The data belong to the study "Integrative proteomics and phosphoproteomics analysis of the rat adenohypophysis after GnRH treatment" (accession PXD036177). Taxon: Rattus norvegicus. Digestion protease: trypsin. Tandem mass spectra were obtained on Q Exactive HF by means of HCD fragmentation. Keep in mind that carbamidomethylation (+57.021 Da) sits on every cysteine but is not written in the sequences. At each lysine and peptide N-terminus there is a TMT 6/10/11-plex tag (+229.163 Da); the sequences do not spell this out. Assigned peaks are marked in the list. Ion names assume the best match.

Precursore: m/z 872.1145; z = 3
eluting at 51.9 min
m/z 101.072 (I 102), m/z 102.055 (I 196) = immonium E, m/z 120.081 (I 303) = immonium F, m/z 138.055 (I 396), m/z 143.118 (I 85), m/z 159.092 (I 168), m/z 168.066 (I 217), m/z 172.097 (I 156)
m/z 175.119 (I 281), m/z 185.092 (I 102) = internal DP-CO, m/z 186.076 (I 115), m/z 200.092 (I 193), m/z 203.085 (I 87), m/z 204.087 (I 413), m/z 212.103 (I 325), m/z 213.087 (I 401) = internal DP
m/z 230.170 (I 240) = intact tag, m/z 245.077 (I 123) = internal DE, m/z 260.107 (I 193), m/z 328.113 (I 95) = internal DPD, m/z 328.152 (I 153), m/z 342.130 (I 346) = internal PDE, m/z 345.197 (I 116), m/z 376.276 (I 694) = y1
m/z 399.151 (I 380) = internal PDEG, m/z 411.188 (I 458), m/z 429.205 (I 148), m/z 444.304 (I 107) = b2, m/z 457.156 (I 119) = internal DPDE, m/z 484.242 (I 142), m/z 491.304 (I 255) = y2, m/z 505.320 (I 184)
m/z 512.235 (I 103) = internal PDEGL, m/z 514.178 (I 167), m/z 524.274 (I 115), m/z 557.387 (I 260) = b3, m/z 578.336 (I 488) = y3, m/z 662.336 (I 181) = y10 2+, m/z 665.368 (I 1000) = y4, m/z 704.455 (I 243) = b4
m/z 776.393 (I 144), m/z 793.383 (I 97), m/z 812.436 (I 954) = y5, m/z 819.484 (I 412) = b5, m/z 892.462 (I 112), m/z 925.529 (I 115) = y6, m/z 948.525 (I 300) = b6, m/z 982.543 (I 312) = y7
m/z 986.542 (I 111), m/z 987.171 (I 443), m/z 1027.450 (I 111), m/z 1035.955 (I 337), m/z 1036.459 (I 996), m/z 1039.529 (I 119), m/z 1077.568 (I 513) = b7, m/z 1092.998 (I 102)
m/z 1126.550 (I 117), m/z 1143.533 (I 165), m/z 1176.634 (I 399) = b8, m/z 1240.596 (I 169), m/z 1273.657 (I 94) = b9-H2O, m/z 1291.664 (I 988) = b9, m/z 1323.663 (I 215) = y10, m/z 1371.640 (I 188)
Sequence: LTIFDEEVDPDEGLFSSDK
Match confidence: almost certain
Also possible: none
Elemental formula: C111[13C]8H182N22[15N]2O41 | Calculated mass: 2613.3103 Da | Matched intensity: 57%